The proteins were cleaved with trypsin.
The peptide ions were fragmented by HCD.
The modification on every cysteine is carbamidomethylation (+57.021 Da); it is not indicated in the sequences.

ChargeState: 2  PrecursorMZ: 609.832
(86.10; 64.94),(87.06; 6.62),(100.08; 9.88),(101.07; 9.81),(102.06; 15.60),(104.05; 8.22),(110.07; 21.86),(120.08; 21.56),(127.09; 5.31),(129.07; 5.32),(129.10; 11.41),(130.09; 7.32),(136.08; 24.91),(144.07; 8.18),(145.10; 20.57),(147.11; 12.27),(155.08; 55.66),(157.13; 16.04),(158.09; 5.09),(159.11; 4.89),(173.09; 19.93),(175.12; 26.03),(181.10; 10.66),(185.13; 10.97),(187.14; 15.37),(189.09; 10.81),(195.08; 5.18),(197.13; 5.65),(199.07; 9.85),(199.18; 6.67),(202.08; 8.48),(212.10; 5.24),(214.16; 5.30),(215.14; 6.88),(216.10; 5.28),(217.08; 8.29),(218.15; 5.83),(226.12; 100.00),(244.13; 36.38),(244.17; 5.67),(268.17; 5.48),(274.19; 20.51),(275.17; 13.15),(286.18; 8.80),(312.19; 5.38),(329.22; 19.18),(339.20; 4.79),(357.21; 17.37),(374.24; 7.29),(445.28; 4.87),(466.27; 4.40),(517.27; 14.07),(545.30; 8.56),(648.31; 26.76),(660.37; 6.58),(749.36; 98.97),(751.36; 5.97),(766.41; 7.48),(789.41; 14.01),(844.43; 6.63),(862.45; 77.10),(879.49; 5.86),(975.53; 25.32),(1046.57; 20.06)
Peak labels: {"86.10": "L/I immonium", "87.06": "N immonium", "102.06": "E immonium", "104.05": "M immonium", "145.10": "a2", "155.08": "b2-H2O", "157.13": "internal AL-CO", "158.09": "y1-NH3", "173.09": "b2", "175.12": "y1", "185.13": "internal AL", "187.14": "internal LT-CO", "197.13": "internal LT-H2O", "215.14": "internal LT", "226.12": "b3-H2O", "244.13": "b3", "268.17": "internal TAL-H2O", "274.19": "y2", "286.18": "internal TAL", "329.22": "a4", "339.20": "b4-H2O", "357.21": "b4", "517.27": "y4", "648.31": "y5", "749.36": "y6", "844.43": "y7-H2O", "862.45": "y7", "975.53": "y8", "1046.57": "y9"}
Leading candidate: ATALLTMNEVR
Posterior probability: 99%
Could also be: none close
PTMs: none
Formula: C51H91N15O17S
Intensity explained: 71%
Residues the ladder does not order: A1-T2, N8-E9